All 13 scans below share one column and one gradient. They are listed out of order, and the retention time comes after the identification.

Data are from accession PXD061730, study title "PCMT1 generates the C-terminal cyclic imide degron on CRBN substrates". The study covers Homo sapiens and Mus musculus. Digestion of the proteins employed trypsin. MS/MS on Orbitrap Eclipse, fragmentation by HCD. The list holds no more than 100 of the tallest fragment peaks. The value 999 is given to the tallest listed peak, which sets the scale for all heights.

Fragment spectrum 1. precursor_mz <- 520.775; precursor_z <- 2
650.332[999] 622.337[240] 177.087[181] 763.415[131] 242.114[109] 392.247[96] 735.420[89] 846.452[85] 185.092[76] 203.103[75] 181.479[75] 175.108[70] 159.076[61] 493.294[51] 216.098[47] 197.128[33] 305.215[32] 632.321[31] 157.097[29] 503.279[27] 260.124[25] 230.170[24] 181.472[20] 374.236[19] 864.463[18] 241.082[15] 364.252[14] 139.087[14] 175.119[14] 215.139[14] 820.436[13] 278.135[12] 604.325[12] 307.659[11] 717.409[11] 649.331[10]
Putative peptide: (tmtpro)-SEEITTG (fairly high, 95%)
Peak assignments: 650.332 b3+, 622.337 a3+, 177.087 y2+, 763.415 b4+, 392.247 b1+, 735.420 a4+, 846.452 b5-H2O+, 185.092 TT-H2O internal, 203.103 TT internal, 175.108 TT-CO internal, 159.076 y2-H2O+, 493.294 a2+, 197.128 IT-H2O internal, 305.215 tag ion, 632.321 b3-H2O+, 503.279 b2-H2O+, 260.124 y3-H2O+, 864.463 b5+, 364.252 a1+, 215.139 IT internal, 278.135 y3+
Retention time: 56.0 min

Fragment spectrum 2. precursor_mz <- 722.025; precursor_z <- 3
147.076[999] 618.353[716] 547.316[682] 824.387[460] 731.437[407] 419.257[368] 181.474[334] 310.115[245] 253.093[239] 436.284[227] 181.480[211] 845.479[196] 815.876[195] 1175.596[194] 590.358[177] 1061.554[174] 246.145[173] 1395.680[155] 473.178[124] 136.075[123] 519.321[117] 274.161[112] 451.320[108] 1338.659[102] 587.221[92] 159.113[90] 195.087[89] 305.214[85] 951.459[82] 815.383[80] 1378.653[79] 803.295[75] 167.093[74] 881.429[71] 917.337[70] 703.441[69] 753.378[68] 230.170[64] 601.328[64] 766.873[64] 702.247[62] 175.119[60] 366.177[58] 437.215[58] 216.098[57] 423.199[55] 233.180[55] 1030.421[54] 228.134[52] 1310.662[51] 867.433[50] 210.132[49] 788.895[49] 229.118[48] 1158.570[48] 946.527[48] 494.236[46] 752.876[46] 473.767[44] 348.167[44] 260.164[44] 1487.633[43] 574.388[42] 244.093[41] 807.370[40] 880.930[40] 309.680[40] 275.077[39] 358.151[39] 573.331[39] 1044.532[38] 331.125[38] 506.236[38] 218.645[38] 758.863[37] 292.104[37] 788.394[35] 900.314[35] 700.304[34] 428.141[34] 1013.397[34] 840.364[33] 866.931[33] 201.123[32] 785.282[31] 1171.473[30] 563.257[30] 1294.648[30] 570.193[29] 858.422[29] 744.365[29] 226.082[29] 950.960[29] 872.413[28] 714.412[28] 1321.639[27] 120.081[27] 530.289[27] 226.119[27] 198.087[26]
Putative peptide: (tmtpro)-NQALNTDNYGHDLASVQ (high, 99%)
Peak assignments: 147.076 y1+, 618.353 b3+, 547.316 b2+, 824.387 b12++, 731.437 b4+, 419.257 b1+, 310.115 GHD internal, 253.093 HD internal, 845.479 b5+, 815.876 b12-NH3++, 1175.596 b8+, 590.358 a3+, 1061.554 b7+, 246.145 y2+, 1395.680 b10+, 473.178 YGHD internal, 136.075 imm Y, 519.321 a2+, 1338.659 b9+, 195.087 GH internal, 305.214 tag ion, 951.459 b15-NH3++, 815.383 b12-H2O++, 1378.653 b10-NH3+, 167.093 GH-CO internal, 881.429 b13++ 13C, 703.441 a4+, 601.328 b3-NH3+, 766.873 b11++, 366.177 HDL internal, 437.215 HDLA internal, 216.098 NT internal, 423.199 GHDL internal, 228.134 y2-H2O+, 1310.662 a9+, 229.118 y2-NH3+, 1158.570 b8-NH3+, 946.527 b6+, 880.930 b13++, 358.151 YGH internal, 1044.532 b7-NH3+, 331.125 NTD internal, 950.960 b15-H2O++, 872.413 b13-NH3++, 714.412 b4-NH3+, 1321.639 b9-NH3+, 530.289 b2-NH3+, 198.087 NT-H2O internal
Retention time: 93.0 min

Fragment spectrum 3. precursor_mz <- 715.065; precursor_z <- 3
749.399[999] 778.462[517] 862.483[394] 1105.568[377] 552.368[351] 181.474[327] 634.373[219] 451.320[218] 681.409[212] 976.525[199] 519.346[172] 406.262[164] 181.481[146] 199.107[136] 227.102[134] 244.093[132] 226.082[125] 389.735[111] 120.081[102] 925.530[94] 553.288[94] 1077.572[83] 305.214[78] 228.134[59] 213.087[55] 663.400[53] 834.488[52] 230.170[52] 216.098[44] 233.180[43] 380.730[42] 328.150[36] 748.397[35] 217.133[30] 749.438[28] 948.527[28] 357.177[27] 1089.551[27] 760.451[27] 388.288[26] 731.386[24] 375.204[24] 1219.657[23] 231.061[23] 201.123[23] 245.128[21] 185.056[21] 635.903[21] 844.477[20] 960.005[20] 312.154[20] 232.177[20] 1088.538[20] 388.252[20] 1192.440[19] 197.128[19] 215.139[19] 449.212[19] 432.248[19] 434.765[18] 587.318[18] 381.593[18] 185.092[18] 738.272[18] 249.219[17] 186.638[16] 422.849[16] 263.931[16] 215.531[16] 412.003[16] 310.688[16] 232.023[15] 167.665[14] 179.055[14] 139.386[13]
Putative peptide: (tmtpro)-TIDDLNEIFPETK(tmtpro) (high, 99%)
Peak assignments: 749.399 b4+, 778.462 y4+, 862.483 b5+, 1105.568 b7+, 552.368 y2+, 634.373 b3+, 451.320 y1+, 681.409 y3+, 976.525 b6+, 519.346 b2+, 406.262 b1+, 199.107 PE-CO internal, 227.102 PE internal, 244.093 NE internal, 226.082 NE-H2O internal, 389.735 y4++, 120.081 imm F, 925.530 y5+, 1077.572 a7+, 305.214 tag ion, 228.134 LN internal, 663.400 y3-H2O+, 834.488 a5+, 216.098 NE-CO internal, 380.730 y4-H2O++, 328.150 PET internal, 217.133 FP-CO internal, 948.527 a6+, 357.177 LNE internal, 760.451 y4-H2O+, 731.386 b4-H2O+, 231.061 DD internal, 245.128 FP internal, 844.477 b5-H2O+, 1088.538 b7-NH3+
Retention time: 136.5 min

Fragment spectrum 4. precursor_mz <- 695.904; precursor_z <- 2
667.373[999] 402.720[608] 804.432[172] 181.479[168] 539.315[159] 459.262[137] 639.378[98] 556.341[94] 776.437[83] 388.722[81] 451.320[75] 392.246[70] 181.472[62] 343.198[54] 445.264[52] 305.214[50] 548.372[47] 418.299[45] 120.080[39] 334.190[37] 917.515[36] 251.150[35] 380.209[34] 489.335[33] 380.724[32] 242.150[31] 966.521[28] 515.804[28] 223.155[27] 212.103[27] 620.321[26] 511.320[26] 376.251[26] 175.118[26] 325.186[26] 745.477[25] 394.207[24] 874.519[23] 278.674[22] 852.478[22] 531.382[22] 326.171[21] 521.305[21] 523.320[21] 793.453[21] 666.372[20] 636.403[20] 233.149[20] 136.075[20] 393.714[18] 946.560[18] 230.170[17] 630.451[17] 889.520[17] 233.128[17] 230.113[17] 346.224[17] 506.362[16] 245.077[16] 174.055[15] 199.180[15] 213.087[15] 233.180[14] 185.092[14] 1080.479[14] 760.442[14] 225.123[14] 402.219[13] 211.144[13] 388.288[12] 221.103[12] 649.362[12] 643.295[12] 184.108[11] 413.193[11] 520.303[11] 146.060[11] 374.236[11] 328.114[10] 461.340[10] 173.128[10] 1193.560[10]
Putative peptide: (tmtpro)-SFQHLLQTL (high, 99%)
Peak assignments: 667.373 b3+, 402.720 b4++, 804.432 b4+, 539.315 b2+, 459.262 b5++, 639.378 a3+, 776.437 a4+, 392.246 b1+, 343.198 y3-H2O+, 305.214 tag ion, 120.080 imm F, 917.515 b5+, 251.150 HL internal, 242.150 LQ internal, 515.804 b6++, 223.155 HL-CO internal, 212.103 QT-H2O internal, 511.320 a2+, 394.207 b4-NH3++, 521.305 b2-H2O+, 233.149 y2+, 393.714 b4-H2O++, 889.520 a5+, 230.113 QT internal, 649.362 b3-H2O+, 413.193 FQH internal
Retention time: 143.8 min

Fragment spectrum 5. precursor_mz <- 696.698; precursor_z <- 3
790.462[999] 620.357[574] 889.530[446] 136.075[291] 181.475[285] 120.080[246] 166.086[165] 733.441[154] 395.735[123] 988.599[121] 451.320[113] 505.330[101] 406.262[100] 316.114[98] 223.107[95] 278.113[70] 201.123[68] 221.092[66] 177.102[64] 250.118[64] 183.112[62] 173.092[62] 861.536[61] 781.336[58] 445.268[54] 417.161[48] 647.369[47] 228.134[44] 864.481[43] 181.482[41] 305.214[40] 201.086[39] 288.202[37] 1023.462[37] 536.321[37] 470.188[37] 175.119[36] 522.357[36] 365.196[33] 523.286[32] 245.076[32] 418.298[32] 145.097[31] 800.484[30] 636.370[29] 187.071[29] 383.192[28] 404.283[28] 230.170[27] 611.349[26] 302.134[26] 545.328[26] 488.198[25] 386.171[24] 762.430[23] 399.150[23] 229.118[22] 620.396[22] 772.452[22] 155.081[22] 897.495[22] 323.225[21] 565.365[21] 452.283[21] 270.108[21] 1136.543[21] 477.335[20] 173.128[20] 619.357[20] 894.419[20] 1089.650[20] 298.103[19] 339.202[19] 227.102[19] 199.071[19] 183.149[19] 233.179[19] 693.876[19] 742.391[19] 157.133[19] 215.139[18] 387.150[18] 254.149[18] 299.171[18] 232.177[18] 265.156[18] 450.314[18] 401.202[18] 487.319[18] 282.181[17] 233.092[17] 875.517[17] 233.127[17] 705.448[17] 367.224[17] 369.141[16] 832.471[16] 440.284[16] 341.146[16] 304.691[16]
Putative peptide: (tmtpro)-TVDIGVVTAEDALNYGF (high, 99%)
Peak assignments: 790.462 b5+, 620.357 b3+, 889.530 b6+, 136.075 imm Y, 120.080 imm F, 166.086 y1+, 733.441 b4+, 988.599 b7+, 505.330 b2+, 406.262 b1+, 316.114 AED internal, 223.107 y2+, 278.113 NY internal, 201.123 VT internal, 221.092 YG internal, 250.118 NY-CO internal, 183.112 VT-H2O internal, 173.092 TA internal, 861.536 a6+, 417.161 TAED internal, 228.134 LN internal, 305.214 tag ion, 201.086 AE internal, 245.076 ED internal, 145.097 TA-CO internal, 187.071 DA internal, 302.134 TAE internal, 386.171 y3+, 229.118 DI internal, 772.452 b5-H2O+, 155.081 TA-H2O internal, 477.335 a2+, 173.128 VT-CO internal, 1089.650 b8+, 298.103 AED-H2O internal, 387.150 AEDA internal, 299.171 ALN internal, 401.202 VTAE internal, 487.319 b2-H2O+, 705.448 a4+
Retention time: 153.9 min

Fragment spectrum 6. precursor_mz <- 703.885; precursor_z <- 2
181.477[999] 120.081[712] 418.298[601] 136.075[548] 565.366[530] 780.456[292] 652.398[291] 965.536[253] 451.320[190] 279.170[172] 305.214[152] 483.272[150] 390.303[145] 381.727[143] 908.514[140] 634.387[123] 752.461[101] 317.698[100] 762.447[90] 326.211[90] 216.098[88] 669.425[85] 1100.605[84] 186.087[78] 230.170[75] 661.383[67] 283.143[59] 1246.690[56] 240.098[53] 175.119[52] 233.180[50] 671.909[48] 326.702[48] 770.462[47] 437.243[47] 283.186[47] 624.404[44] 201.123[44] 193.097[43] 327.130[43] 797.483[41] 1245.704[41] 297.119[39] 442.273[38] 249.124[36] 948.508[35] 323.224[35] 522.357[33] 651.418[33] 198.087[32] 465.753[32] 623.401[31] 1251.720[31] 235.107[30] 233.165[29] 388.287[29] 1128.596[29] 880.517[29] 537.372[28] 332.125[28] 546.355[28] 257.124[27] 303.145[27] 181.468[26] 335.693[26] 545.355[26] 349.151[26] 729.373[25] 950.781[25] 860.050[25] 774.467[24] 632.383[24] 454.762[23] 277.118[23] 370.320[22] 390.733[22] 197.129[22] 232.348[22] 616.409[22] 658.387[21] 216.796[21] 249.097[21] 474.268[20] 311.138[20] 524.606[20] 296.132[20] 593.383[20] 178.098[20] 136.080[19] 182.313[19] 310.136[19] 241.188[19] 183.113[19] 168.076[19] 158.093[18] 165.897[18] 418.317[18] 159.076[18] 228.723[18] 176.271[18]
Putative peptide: (tmtpro)-LFSQQGYFL (high, 99%)
Peak assignments: 120.081 imm F, 418.298 b1+, 136.075 imm Y, 565.366 b2+, 780.456 b4+, 652.398 b3+, 965.536 b6+, 279.170 y2+, 305.214 tag ion, 390.303 a1+, 908.514 b5+, 634.387 b3-H2O+, 752.461 a4+, 762.447 b4-H2O+, 216.098 SQ internal, 1100.605 a7+, 186.087 QG internal, 283.143 YF-CO internal, 624.404 a3+, 948.508 b6-NH3+, 198.087 SQ-H2O internal, 235.107 FS internal, 1128.596 b7+, 880.517 a5+, 537.372 a2+, 257.124 QQ internal, 349.151 QGY internal, 311.138 YF internal, 158.093 QG-CO internal
Retention time: 145.9 min

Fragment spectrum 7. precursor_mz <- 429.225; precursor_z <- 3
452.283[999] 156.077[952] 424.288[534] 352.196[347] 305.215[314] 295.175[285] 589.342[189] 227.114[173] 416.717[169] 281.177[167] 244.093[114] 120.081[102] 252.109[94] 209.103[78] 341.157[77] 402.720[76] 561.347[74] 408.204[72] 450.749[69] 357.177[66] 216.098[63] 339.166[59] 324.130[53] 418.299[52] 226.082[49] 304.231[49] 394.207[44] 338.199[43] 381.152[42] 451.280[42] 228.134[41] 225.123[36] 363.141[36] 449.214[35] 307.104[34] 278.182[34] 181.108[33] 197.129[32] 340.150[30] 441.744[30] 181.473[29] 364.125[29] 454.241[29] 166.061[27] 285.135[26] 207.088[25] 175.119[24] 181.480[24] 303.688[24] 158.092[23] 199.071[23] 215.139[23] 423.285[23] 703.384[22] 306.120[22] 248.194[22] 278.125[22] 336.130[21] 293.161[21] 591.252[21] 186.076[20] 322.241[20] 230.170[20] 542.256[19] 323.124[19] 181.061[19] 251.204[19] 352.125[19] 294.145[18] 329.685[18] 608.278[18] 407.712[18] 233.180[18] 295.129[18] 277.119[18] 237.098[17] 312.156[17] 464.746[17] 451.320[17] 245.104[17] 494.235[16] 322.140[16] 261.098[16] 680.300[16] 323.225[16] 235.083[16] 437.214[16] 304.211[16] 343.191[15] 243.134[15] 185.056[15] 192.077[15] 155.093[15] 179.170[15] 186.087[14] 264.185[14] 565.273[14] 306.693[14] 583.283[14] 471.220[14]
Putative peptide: (tmtpro)-FHNELNAH (high, 99%)
Peak assignments: 452.283 b1+, 156.077 y1+, 424.288 a1+, 352.196 b3++, 305.215 tag ion, 295.175 b2++, 589.342 b2+, 227.114 y2+, 416.717 b4++, 244.093 NE internal, 120.081 imm F, 252.109 HN internal, 209.103 y2-H2O+, 341.157 y3+, 561.347 a2+, 408.204 b4-NH3++, 357.177 NEL internal, 216.098 NE-CO internal, 339.166 NEL-H2O internal, 324.130 y3-NH3+, 226.082 NE-H2O internal, 381.152 HNE internal, 228.134 LN internal, 225.123 EL-H2O internal, 363.141 HNE-H2O internal, 454.241 y4+, 158.092 NA-CO internal, 215.139 EL-CO internal, 703.384 b3+, 407.712 b4-H2O++, 464.746 b5-NH3++, 494.235 HNEL internal, 680.300 y6-NH3+, 437.214 y4-NH3+, 343.191 b3-H2O++, 243.134 EL internal, 186.087 NA internal, 565.273 y5-H2O+, 583.283 y5+, 471.220 NELN internal
Retention time: 65.2 min

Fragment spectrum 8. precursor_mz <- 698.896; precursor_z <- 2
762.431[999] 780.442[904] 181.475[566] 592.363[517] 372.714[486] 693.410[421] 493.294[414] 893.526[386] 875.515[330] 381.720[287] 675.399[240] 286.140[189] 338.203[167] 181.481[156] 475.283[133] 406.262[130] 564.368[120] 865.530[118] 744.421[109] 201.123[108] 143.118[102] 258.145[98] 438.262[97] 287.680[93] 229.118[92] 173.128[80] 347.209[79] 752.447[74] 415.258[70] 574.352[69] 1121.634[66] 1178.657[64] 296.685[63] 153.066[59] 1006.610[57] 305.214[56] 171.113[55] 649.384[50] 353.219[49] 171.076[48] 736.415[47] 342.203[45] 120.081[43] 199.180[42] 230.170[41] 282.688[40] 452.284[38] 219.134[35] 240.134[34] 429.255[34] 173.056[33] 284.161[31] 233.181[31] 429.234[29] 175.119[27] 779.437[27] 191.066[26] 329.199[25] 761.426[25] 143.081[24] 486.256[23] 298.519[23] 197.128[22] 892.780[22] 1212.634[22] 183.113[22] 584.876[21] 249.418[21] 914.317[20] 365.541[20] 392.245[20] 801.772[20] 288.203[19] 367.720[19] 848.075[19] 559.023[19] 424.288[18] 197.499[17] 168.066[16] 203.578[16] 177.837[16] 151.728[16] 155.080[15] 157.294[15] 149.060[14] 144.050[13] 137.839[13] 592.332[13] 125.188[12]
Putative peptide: (tmtpro)-TSVTSLLDGLS (high, 99%)
Peak assignments: 762.431 b5-H2O+, 780.442 b5+, 592.363 b3+, 693.410 b4+, 493.294 b2+, 893.526 b6+, 875.515 b6-H2O+, 675.399 b4-H2O+, 286.140 LDG internal, 475.283 b2-H2O+, 406.262 b1+, 564.368 a3+, 865.530 a6+, 201.123 y2-H2O+, 143.118 GL-CO internal, 258.145 y3-H2O+, 229.118 LD internal, 752.447 a5+, 574.352 b3-H2O+, 1121.634 b8+, 1178.657 b9+, 1006.610 b7+, 305.214 tag ion, 171.113 GL internal, 342.203 LLD internal, 219.134 y2+, 173.056 DG internal, 429.234 SLLD internal, 486.256 y5-H2O+
Retention time: 135.8 min

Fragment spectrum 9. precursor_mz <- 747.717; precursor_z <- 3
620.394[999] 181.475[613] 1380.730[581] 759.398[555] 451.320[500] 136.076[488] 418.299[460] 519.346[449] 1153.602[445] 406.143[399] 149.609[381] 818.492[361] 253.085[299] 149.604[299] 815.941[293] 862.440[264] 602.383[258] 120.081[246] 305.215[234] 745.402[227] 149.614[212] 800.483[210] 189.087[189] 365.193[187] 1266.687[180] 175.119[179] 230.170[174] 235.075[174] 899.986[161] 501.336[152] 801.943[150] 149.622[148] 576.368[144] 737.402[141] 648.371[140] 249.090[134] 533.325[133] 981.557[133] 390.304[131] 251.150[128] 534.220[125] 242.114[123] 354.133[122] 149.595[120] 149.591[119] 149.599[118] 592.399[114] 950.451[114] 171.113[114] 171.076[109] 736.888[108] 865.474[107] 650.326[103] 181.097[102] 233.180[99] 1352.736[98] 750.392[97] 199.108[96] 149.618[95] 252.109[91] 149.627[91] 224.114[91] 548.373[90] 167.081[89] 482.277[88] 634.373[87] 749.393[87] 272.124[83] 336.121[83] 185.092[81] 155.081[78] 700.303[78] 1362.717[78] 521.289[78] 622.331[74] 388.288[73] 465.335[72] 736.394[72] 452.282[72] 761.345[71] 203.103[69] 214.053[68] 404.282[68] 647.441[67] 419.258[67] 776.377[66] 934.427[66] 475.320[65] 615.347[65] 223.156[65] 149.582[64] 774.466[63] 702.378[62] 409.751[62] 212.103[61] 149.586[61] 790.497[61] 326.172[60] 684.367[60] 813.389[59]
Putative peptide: (tmtpro)-LTTPTYGDLNHLVSATM(ox)S (high, 99%)
Peak assignments: 620.394 b3+, 1380.730 b10+, 759.398 b11++, 136.076 imm Y, 418.299 b1+, 519.346 b2+, 1153.602 b8+, 818.492 b5+, 253.085 y2+, 815.941 b12++, 602.383 b3-H2O+, 305.215 tag ion, 800.483 b5-H2O+, 189.087 y2-CH4SO+, 365.193 LNH internal, 1266.687 b9+, 235.075 y2-H2O+, 899.986 b14-H2O++, 501.336 b2-H2O+, 249.090 TM(ox) internal, 981.557 b6+, 390.304 a1+, 251.150 HL internal, 534.220 PTYGD internal, 354.133 y3+, 592.399 a3+, 171.113 TP-CO internal, 865.474 b13++, 181.097 TP-H2O internal, 1352.736 a10+, 750.392 b11-H2O++, 199.108 TP internal, 252.109 NH internal, 224.114 NH-CO internal, 336.121 y3-H2O+, 185.092 TT-H2O internal, 1362.717 b10-H2O+, 203.103 TT internal, 223.156 HL-CO internal, 790.497 a5+
Retention time: 125.0 min

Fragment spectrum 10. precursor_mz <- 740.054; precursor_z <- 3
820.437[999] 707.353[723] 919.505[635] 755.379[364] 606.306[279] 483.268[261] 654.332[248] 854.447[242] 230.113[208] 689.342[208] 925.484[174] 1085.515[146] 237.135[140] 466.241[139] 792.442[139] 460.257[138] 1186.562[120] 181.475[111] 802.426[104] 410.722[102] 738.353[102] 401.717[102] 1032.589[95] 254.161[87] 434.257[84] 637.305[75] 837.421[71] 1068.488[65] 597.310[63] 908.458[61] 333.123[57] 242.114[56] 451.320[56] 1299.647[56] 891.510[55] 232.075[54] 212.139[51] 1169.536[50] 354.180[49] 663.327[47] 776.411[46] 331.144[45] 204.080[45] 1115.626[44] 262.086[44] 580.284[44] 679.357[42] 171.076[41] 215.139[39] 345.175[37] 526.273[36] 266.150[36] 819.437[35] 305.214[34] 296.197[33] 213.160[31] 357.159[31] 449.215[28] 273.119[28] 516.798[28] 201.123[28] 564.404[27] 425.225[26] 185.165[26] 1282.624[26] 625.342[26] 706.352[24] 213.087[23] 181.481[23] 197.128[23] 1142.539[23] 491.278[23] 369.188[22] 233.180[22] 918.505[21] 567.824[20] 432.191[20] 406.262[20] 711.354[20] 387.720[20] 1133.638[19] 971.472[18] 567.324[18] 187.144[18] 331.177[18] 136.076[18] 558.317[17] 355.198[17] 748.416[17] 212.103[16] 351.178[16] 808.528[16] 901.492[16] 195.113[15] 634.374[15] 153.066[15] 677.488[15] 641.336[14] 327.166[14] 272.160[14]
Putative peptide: (tmtpro)-EGDTLVLTC(cam)AVTGNPRPN (high, 99%)
Peak assignments: 820.437 b5+, 707.353 b4+, 919.505 b6+, 755.379 y7+, 606.306 b3+, 483.268 y4+, 654.332 y6+, 854.447 y8+, 230.113 y2+, 689.342 b4-H2O+, 925.484 y9+, 1085.515 y10+, 466.241 y4-NH3+, 792.442 a5+, 1186.562 y11+, 802.426 b5-H2O+, 738.353 y7-NH3+, 1032.589 b7+, 254.161 PR internal, 434.257 b1+, 637.305 y6-NH3+, 837.421 y8-NH3+, 1068.488 y10-NH3+, 597.310 y5+, 908.458 y9-NH3+, 333.123 TC(cam)A internal, 1299.647 y12+, 891.510 a6+, 232.075 C(cam)A internal, 1169.536 y11-NH3+, 331.144 C(cam)AV internal, 204.080 C(cam)A-CO internal, 1115.626 b8-H2O+, 262.086 TC(cam) internal, 580.284 y5-NH3+, 679.357 a4+, 215.139 TL internal, 305.214 tag ion, 213.160 LV internal, 273.119 TGN internal, 201.123 VT internal, 425.225 GNPR internal, 185.165 LV-CO internal, 1282.624 y12-NH3+, 213.087 y2-NH3+, 197.128 TL-H2O internal, 491.278 b2+, 369.188 y3-NH3+, 432.191 TC(cam)AV internal, 406.262 a1+, 1133.638 b8+, 187.144 TL-CO internal, 212.103 y2-H2O+, 901.492 b6-H2O+, 272.160 AVT internal
Retention time: 107.6 min

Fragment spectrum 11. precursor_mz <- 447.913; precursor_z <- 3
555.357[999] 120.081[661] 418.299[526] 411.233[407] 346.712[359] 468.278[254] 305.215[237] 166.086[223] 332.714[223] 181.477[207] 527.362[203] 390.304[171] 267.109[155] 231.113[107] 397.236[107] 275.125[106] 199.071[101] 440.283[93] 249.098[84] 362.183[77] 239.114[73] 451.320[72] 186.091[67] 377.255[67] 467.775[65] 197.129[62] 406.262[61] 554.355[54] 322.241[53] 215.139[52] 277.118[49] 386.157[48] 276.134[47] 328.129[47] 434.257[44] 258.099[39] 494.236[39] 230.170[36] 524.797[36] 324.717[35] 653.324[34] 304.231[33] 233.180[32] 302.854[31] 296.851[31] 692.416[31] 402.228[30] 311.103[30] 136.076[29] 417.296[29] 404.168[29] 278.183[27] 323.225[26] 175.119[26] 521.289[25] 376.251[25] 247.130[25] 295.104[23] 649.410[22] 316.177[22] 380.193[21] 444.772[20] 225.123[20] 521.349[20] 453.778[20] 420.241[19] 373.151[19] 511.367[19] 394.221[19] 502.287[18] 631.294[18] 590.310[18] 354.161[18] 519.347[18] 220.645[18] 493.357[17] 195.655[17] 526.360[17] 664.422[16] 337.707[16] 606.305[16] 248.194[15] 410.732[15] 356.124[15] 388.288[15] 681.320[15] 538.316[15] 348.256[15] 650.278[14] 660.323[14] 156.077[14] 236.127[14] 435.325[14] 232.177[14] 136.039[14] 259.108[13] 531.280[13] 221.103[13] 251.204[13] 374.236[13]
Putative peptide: (tmtpro)-IHHELNQF (high, 98%)
Peak assignments: 555.357 b2+, 120.081 imm F, 418.299 b1+, 411.233 b4++, 346.712 b3++, 305.215 tag ion, 166.086 y1+, 527.362 a2+, 390.304 a1+, 267.109 HE internal, 275.125 HH internal, 249.098 HE-H2O internal, 362.183 HEL-H2O internal, 239.114 HE-CO internal, 467.775 b5++, 277.118 y2-NH3+, 386.157 HHE-H2O internal, 276.134 y2-H2O+, 494.236 HELN internal, 524.797 b6++, 692.416 b3+, 402.228 b4-H2O++, 404.168 HHE internal, 278.183 b2++, 247.130 HH-CO internal, 380.193 HEL internal, 664.422 a3+, 337.707 b3-H2O++
Retention time: 79.9 min

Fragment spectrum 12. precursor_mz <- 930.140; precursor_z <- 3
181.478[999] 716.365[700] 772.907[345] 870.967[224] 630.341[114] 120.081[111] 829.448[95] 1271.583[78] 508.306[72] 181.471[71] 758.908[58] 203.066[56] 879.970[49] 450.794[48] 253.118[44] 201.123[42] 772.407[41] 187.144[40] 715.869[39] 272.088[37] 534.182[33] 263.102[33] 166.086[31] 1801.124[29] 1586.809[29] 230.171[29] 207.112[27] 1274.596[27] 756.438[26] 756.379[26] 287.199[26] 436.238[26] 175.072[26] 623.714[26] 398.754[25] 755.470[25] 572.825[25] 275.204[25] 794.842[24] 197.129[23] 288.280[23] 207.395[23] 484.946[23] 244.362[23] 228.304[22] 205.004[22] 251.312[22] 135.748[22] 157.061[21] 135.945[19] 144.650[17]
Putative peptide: (tmtpro)-YK(tmtpro)DEDGDLITIFDSSDLSF (high, 99%)
Peak assignments: 716.365 b7++, 772.907 b8++, 870.967 b10-H2O++, 630.341 b5++, 120.081 imm F, 829.448 b9++, 508.306 b3++, 203.066 DS internal, 879.970 b10++, 450.794 b2++, 253.118 y2+, 201.123 LS internal, 263.102 FD internal, 166.086 y1+, 175.072 SS internal, 572.825 b4++, 157.061 SS-H2O internal
Retention time: 160.4 min

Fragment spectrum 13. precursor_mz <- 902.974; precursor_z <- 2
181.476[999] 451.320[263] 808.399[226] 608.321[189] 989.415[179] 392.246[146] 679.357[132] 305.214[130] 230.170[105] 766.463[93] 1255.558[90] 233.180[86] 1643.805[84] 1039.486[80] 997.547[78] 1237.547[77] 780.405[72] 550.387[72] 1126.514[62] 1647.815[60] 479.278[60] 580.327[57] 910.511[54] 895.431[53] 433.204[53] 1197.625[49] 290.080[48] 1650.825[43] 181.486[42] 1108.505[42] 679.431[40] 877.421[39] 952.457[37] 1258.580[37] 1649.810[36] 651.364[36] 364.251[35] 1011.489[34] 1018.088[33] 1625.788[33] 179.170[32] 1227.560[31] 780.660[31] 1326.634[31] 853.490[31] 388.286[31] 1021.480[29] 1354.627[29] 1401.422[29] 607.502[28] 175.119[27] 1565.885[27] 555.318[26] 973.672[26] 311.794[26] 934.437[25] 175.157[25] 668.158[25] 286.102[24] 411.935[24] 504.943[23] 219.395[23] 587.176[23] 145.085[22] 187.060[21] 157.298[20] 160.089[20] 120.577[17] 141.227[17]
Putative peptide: (tmtpro)-SSEAESGSSEVK(tmtpro) (high, 99%)
Peak assignments: 451.320 y1+, 808.399 b5+, 608.321 b3+, 392.246 b1+, 679.357 b4+, 305.214 tag ion, 766.463 y4+, 1255.558 b10+, 1039.486 b8+, 997.547 y7+, 1237.547 b10-H2O+, 780.405 a5+, 550.387 y2+, 1126.514 b9+, 479.278 b2+, 580.327 a3+, 910.511 y6+, 895.431 b6+, 1197.625 y9+, 1108.505 b9-H2O+, 679.431 y3+, 877.421 b6-H2O+, 952.457 b7+, 651.364 a4+, 364.251 a1+, 1011.489 a8+, 1227.560 a10+, 1326.634 a11+, 853.490 y5+, 1021.480 b8-H2O+, 1354.627 b11+, 934.437 b7-H2O+
Retention time: 60.7 min